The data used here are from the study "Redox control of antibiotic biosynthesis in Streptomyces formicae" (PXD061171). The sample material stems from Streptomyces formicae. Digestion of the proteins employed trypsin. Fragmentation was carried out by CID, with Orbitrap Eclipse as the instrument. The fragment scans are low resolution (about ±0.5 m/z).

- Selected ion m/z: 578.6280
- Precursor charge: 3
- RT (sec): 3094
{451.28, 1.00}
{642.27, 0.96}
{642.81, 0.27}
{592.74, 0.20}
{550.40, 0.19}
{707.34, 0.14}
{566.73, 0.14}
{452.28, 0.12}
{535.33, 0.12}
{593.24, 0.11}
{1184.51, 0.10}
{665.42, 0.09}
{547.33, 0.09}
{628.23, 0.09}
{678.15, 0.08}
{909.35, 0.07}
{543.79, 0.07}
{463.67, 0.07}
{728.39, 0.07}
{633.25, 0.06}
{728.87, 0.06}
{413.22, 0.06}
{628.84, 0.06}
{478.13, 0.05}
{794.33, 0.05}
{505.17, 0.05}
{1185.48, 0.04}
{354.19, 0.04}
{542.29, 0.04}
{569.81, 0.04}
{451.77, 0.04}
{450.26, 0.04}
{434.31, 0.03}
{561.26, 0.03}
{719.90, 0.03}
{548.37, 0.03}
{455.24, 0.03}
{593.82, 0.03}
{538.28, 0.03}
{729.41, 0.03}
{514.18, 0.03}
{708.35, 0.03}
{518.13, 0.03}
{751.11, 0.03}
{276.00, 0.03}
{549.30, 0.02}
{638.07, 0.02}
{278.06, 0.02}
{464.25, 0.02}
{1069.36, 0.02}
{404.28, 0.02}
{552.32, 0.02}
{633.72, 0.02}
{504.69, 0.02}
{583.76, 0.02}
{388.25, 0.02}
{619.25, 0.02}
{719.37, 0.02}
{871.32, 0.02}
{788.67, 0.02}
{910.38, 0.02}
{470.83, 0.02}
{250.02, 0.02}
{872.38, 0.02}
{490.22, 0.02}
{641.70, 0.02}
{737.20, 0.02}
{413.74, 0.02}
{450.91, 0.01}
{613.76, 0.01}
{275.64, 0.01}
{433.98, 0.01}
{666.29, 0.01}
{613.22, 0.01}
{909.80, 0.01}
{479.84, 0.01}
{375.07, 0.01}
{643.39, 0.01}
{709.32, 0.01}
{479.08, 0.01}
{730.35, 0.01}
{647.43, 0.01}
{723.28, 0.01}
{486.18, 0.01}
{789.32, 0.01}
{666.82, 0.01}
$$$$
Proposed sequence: [TMTpro]-ELC[Carbamidomethyl]SDC[Carbamidomethyl]DVK[TMTpro], firm, 99%
Mods: a TMTpro tag on the N-terminus, carbamidomethylation on C3, carbamidomethylation on C6 and a TMTpro tag on K9
Precursor error: +0.0 ppm
Intensity explained: 59%
Cleavages seen: 7 of 8
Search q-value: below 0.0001
Neutral mass: 1732.862 Da
Residues whose order the peaks leave open: E1-L2
Peak labels:
ion	m/z
y4^2	413.22
y1	451.28
b5^2	455.24
y6^2	514.18
b6^2	535.33
b2	547.33
b2 13C	548.37
y2	550.40
b7-H2O^2	583.76
b7^2	592.74
b8-H2O^2	633.25
b8^2	642.27
y3	665.42
y3 13C	666.29
b3	707.34
b3 13C	708.35
b4	794.33
b5	909.35
b6	1069.36
b7	1184.51
b7 13C	1185.48